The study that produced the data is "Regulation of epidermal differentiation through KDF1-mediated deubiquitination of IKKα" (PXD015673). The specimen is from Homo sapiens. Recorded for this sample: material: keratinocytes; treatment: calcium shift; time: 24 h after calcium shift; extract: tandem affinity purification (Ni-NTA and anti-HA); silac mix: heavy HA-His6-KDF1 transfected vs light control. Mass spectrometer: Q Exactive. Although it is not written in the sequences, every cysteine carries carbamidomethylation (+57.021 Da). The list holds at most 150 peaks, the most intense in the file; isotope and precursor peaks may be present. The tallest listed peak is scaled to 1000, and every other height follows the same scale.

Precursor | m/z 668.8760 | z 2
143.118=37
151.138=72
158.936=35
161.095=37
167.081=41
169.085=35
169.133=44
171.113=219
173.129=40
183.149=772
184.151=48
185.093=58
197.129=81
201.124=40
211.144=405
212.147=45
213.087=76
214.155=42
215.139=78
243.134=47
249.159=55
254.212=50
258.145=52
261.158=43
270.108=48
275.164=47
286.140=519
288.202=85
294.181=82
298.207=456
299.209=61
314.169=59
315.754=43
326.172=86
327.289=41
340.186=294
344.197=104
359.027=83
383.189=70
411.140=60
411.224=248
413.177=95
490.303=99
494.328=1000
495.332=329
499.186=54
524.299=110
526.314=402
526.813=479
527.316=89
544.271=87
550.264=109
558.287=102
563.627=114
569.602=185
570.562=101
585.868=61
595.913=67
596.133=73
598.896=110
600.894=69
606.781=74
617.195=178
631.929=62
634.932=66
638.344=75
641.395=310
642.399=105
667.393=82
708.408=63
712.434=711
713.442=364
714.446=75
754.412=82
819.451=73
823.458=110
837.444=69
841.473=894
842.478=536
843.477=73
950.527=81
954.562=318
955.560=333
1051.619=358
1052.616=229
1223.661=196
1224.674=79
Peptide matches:
  LGDPLEAFPVFK(+4.03) (confident)
Formula: C65H93[2H]4N13O17; Theoretical neutral mass: 1335.7376 Da; Mass error: -0.1 ppm; Share of listed intensity explained: 78%; Bond coverage: 10 of 11; Source protein: N-alpha-acetyltransferase 40 (NAA40, Q86UY6); Species: Homo sapiens; Precursor neutral mass: 1335.737 Da
Fragment matches: 143.12 = a2, 151.14 = y1, 169.13 = internal PV-CO, 171.11 = b2, 183.15 = internal PL-CO, 184.15 = internal PL-CO 13C, 185.09 = internal DP-CO, 197.13 = internal PV, 211.14 = internal PL, 212.15 = internal PL 13C, 213.09 = internal DP, 215.14 = internal LE-CO, 243.13 = internal LE, 258.15 = a3, 270.11 = internal GDP, 286.14 = b3, 298.21 = y2, 299.21 = y2 13C, 314.17 = internal LEA, 326.17 = internal DPL, 340.19 = internal PLE, 344.20 = internal FPV, 383.19 = b4, 411.22 = internal PLEA, 494.33 = y4, 495.33 = y4 13C, 526.31 = y9 2+, 526.81 = y9 2+ 13C, 527.32 = y9 2+ 13C2, 558.29 = internal PLEAF, 641.40 = y5, 642.40 = y5 13C, 712.43 = y6, 713.44 = y6 13C, 714.45 = y6 13C2, 823.46 = y7-H2O, 841.47 = y7, 842.48 = y7 13C, 843.48 = y7 13C2, 954.56 = y8, 955.56 = y8 13C, 1051.62 = y9, 1052.62 = y9 13C, 1223.66 = y11, 1224.67 = y11 13C